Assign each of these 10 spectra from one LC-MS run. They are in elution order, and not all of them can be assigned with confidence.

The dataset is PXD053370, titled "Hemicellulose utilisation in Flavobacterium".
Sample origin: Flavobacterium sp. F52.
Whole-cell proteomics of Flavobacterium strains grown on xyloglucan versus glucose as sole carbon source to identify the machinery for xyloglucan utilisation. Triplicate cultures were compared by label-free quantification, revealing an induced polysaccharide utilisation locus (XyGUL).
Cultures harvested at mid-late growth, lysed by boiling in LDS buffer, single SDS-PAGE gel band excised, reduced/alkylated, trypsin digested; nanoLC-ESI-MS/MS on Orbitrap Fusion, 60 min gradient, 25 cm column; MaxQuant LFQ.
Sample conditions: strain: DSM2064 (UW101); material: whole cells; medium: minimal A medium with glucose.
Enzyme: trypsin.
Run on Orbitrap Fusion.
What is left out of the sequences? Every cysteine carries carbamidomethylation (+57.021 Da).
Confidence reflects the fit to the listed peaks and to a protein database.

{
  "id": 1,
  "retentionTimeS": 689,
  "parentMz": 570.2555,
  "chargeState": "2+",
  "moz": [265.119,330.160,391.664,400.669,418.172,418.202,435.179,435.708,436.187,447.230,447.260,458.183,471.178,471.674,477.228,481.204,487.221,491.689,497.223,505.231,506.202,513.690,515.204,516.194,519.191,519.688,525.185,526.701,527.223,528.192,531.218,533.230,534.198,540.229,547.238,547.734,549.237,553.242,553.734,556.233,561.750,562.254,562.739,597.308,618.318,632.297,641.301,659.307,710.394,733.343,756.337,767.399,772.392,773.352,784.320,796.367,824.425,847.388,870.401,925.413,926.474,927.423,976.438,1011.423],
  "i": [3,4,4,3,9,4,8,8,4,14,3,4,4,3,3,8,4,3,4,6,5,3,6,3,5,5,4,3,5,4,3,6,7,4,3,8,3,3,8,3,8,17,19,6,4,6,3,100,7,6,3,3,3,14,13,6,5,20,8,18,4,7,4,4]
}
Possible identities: {"YENTVDNER": "fairly high"}
Formula: C46H70N14O20 | Theoretical neutral mass: 1138.4891 Da | Precursor error: +6.5 ppm | Share of listed intensity explained: 10% | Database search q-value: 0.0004
Ion assignments: 847.388 is y7 | 733.343 is y6 | 533.230 is y4 | 632.297 is y5 | 418.202 is y3 | 976.438 is y8 | 265.119 is a2

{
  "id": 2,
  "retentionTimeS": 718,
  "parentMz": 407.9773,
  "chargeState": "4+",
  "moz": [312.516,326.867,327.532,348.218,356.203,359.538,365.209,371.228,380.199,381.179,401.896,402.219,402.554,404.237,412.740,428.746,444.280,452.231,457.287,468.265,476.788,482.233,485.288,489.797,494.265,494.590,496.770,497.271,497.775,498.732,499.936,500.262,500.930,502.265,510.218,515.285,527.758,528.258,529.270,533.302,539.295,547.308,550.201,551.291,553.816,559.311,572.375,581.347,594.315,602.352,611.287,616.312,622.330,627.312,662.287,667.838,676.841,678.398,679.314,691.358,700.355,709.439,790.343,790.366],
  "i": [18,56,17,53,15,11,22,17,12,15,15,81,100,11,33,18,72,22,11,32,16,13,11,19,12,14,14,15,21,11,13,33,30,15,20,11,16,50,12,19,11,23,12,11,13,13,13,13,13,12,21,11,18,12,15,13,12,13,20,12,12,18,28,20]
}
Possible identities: {"IQNAHDLQHKPSIK": "fairly high"}
Formula: C71H117N23O21 | Theoretical neutral mass: 1627.8794 Da | Precursor error: +0.4 ppm | Share of listed intensity explained: 13% | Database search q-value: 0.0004
Ion assignments: 444.280 is y4 | 679.314 is b6 | 533.302 is y9(2+) | 709.439 is y6 | 662.287 is b6-17 | 572.375 is y5 | 676.841 is b12-17(2+) | 529.270 is b9(2+)

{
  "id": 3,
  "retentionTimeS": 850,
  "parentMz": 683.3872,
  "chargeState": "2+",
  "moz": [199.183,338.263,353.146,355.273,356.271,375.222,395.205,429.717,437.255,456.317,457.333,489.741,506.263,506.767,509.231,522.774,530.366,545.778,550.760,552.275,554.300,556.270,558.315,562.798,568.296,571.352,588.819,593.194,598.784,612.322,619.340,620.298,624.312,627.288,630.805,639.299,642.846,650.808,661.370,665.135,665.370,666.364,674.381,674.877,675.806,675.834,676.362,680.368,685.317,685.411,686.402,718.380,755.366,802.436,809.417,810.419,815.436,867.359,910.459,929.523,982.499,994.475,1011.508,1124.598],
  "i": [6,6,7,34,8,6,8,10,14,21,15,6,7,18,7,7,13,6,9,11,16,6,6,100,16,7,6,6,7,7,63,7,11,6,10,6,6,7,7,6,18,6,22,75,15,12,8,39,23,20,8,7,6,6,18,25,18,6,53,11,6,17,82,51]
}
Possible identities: {"KIITTEKDYVR": "high"}
Formula: C61H104N16O19 | Theoretical neutral mass: 1364.7664 Da | Precursor error: -4.8 ppm | Share of listed intensity explained: 58% | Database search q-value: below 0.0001
Ion assignments: 562.798 is y9(2+) | 1011.508 is y8 | 674.877 is precursor-17(2+) | 619.340 is y10(2+) | 910.459 is y7 | 1124.598 is y9 | 680.368 is y5 | 355.273 is b3 | 674.381 is precursor-18(2+) | 456.317 is b4 | 809.417 is y6 | 994.475 is y8-17 | 437.255 is y3 | 552.275 is y4 | 929.523 is b8 | 686.402 is b6 | 506.263 is y8(2+)

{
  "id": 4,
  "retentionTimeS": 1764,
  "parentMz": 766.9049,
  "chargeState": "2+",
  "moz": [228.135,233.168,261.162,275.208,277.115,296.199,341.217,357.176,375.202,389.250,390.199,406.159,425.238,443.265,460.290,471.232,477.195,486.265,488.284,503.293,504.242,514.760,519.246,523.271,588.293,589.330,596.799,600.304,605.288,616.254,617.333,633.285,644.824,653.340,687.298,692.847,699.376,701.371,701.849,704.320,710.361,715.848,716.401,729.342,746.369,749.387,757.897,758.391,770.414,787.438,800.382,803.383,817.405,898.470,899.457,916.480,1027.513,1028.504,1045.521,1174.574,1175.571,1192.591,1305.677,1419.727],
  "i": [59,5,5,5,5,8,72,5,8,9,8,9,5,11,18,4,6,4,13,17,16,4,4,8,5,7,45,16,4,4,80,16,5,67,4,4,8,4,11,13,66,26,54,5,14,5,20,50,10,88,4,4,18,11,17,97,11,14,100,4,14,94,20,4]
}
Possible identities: {"INIFEEAVNNNKK": "high"}
Formula: C67H109N19O22 | Theoretical neutral mass: 1531.7995 Da | Precursor error: -2.7 ppm | Share of listed intensity explained: 91% | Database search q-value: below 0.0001
Ion assignments: 1045.521 is y9 | 916.480 is b8 | 1192.591 is y10 | 787.438 is y7 | 617.333 is b5 | 341.217 is b3 | 653.340 is y11(2+) | 710.361 is y12(2+) | 228.135 is b2 | 716.401 is y6 | 758.391 is precursor-17(2+) | 596.799 is y10(2+) | 1305.677 is y11 | 757.897 is precursor-18(2+) | 817.405 is b7 | 460.290 is a4 | 899.457 is b8-17 | 503.293 is y4 | 600.304 is b5-17 | 504.242 is int NIFE | 746.369 is b6 | 1175.571 is y10-17 | 1028.504 is y9-17 | 488.284 is b4 | 1027.513 is y9-18 | 898.470 is b8-18 | 701.849 is y12-17(2+) | 770.414 is y7-17 | 389.250 is y3 | 406.159 is int FEE | 523.271 is y9(2+) | 390.199 is int IFE | 375.202 is int NIF | 699.376 is y6-17 | 589.330 is a5 | 477.195 is int FEEA | 275.208 is y2 | 644.824 is y11-17(2+) | 729.342 is b6-17 | 277.115 is int FE | 588.293 is y10-17(2+) | 514.760 is y9-17(2+) | 1419.727 is y12 | 486.265 is y4-17 | 471.232 is int NNNK | 519.246 is int IFEE | 800.382 is b7-17 | 1174.574 is y10-18

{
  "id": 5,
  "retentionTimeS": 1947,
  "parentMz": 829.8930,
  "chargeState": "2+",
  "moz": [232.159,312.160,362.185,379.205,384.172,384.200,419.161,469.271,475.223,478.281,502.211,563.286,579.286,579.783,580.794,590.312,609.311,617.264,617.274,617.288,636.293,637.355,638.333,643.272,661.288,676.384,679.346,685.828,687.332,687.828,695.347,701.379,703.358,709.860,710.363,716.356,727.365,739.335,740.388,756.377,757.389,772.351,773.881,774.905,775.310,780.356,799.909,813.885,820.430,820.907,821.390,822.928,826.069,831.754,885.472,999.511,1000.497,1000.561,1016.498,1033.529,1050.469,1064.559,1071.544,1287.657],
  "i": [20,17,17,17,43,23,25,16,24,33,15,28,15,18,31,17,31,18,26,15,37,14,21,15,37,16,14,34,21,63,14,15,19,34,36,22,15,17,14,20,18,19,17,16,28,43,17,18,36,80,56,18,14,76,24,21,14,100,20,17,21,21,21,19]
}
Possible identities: {"VGETDSADKFMVFGR": "high"}
Formula: C72H111N19O24S | Theoretical neutral mass: 1657.7770 Da | Precursor error: -3.3 ppm | Share of listed intensity explained: 22% | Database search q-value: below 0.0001
Ion assignments: 821.390 is precursor-17(2+) | 780.356 is y14(2+) | 478.281 is y4 | 609.311 is y5 | 775.310 is b8 | 687.332 is y12(2+) | 999.511 is y8 | 1050.469 is b10 | 756.377 is y6 | 579.783 is y10(2+) 13C | 379.205 is y3 | 362.185 is y3-17 | 579.286 is y10(2+) | 502.211 is b5

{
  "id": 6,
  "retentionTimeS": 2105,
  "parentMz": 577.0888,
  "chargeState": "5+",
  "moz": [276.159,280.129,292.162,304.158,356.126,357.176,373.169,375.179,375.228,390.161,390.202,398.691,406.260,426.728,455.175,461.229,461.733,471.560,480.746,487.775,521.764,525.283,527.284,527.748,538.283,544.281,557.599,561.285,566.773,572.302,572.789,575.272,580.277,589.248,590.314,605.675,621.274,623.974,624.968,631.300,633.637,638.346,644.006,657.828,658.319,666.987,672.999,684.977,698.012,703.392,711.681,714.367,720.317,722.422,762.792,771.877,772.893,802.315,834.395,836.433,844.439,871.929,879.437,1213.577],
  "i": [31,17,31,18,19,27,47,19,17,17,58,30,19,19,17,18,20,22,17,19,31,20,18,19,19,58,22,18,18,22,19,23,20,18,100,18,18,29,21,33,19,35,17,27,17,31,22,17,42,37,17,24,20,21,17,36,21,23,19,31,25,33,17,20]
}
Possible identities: {"FLSHITYHSLDIDKEESYLSLNEK": "fairly high"}
Formula: C130H197N31O43 | Theoretical neutral mass: 2880.4182 Da | Precursor error: -3.7 ppm | Share of listed intensity explained: 27% | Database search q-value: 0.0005
Ion assignments: 590.314 is y5 | 390.202 is y3 | 373.169 is y3-17 | 703.392 is y6 | 771.877 is b13(2+) | 276.159 is y2 | 357.176 is int LNE | 657.828 is b11(2+) | 844.439 is b7-18 | 714.367 is b12(2+) | 572.302 is y5-18

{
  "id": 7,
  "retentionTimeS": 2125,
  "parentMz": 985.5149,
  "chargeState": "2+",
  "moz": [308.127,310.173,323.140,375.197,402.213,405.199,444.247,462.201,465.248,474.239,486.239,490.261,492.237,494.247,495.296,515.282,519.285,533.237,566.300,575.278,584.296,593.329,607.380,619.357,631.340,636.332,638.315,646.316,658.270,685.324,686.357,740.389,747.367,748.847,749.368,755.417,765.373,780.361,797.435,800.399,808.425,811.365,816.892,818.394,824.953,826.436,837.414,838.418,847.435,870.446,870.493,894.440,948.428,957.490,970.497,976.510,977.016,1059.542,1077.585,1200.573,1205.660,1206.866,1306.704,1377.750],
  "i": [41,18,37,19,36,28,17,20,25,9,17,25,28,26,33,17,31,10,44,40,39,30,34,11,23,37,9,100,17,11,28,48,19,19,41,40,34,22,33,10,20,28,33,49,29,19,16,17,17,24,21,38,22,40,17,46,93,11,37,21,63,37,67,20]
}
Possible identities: {"ASYGLTATAGPATNSLAIYK": "fairly high"}
Formula: C88H140N22O29 | Theoretical neutral mass: 1969.0157 Da | Precursor error: -0.2 ppm | Share of listed intensity explained: 36% | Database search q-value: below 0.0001
Ion assignments: 646.316 is b7-18 | 977.016 is precursor-17(2+) | 1306.704 is y13 | 1205.660 is y12 | 818.394 is b9-18 | 976.510 is precursor-18(2+) | 575.278 is b6-18 | 1077.585 is y10 | 607.380 is y5 | 765.373 is b8 | 824.953 is y17(2+) | 492.237 is b5 | 1377.750 is y14 | 747.367 is b8-18 | 310.173 is y2 | 474.239 is b5-18

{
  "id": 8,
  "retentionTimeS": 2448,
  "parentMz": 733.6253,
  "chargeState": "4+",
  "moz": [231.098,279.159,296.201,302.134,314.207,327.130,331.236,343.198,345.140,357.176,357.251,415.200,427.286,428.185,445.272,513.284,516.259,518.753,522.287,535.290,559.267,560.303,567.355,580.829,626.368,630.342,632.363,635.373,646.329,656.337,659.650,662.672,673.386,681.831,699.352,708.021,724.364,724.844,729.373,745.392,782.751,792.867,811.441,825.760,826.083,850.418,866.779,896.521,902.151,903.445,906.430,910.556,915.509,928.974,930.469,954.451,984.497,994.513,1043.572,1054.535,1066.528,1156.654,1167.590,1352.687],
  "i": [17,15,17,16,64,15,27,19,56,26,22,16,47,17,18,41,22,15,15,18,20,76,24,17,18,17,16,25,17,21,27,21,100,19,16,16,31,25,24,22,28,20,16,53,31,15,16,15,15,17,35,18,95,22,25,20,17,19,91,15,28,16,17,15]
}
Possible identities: {"TENIEILMNHDTLEVLGDNNVVHAIK": "low"}
Ion assignments: 314.207 is y3-17 | 345.140 is b3 | 331.236 is y3 | 729.373 is precursor-17(4+) | 567.355 is y5 | 928.974 is y17-17(2+) | 994.513 is y18(2+) | 231.098 is b2 | 811.441 is y15(2+) | 327.130 is b3-18

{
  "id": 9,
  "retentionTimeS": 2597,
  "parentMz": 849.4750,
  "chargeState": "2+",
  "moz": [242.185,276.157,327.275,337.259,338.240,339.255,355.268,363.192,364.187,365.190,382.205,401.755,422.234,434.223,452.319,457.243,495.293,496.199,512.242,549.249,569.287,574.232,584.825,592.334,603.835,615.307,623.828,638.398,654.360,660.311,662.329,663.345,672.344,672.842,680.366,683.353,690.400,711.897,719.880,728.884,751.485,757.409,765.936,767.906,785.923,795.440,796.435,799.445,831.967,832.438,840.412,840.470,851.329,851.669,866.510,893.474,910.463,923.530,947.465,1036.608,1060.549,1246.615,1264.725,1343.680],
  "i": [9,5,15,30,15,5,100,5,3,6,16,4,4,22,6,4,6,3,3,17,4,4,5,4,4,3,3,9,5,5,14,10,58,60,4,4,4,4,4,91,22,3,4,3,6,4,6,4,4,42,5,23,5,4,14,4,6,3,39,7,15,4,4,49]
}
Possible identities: {"KLLPWIDGLLDASEK": "high"}
Formula: C79H128N18O23 | Theoretical neutral mass: 1696.9400 Da | Precursor error: -2.7 ppm | Share of listed intensity explained: 82% | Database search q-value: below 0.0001
Ion assignments: 355.268 is b3 | 728.884 is y13(2+) | 672.842 is y12(2+) 13C | 672.344 is y12(2+) | 1343.680 is y12 | 832.438 is y8 | 947.465 is y9 | 337.259 is b3-18 | 840.470 is precursor-18(2+) | 434.223 is y4 | 751.485 is b6 | 549.249 is y5 | 338.240 is b3-17 | 1060.549 is y10 | 327.275 is a3 | 662.329 is y6 | 866.510 is b7 | 663.345 is y12-18(2+) | 242.185 is b2 | 638.398 is b5 | 1036.608 is b9 | 452.319 is b4 | 276.157 is y2 | 1246.615 is y11 | 719.880 is y13-18(2+) | 1264.725 is b11 | 711.897 is b13(2+) | 757.409 is y7-18 | 767.906 is b14-17(2+) | 615.307 is y11-17(2+) | 923.530 is b8

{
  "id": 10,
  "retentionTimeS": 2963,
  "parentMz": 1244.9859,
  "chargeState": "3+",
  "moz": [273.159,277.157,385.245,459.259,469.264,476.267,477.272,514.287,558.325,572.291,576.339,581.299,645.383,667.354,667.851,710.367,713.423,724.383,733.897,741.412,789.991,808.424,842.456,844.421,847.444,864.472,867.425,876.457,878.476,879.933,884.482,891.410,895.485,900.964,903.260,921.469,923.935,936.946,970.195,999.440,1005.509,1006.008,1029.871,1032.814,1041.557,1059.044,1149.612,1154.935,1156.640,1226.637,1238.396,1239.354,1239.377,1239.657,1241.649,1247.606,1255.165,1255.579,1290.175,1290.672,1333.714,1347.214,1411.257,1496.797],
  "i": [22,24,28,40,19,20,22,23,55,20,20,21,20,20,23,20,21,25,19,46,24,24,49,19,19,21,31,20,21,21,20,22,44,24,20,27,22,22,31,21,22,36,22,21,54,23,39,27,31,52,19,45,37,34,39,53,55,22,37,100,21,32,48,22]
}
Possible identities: {"SIAIENLTAQLAGTNIIYISDISGLNAETTSNLRR": "fairly high"}
Formula: C160H270N46O56 | Theoretical neutral mass: 3731.9694 Da | Precursor error: -9.0 ppm | Share of listed intensity explained: 31% | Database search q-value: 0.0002
Ion assignments: 1290.672 is y24(2+) 13C | 1041.557 is b10 | 842.456 is b8 | 741.412 is b7 | 895.485 is b9-18 | 1290.175 is y24(2+) | 1006.008 is y18(2+) 13C | 385.245 is b4 | 724.383 is b7-17 | 514.287 is b5 | 477.272 is int IYIS | 1005.509 is y18(2+) | 1496.797 is y28(2+) | 713.423 is a7 | 581.299 is y10(2+) | 572.291 is y10-18(2+) | 645.383 is y5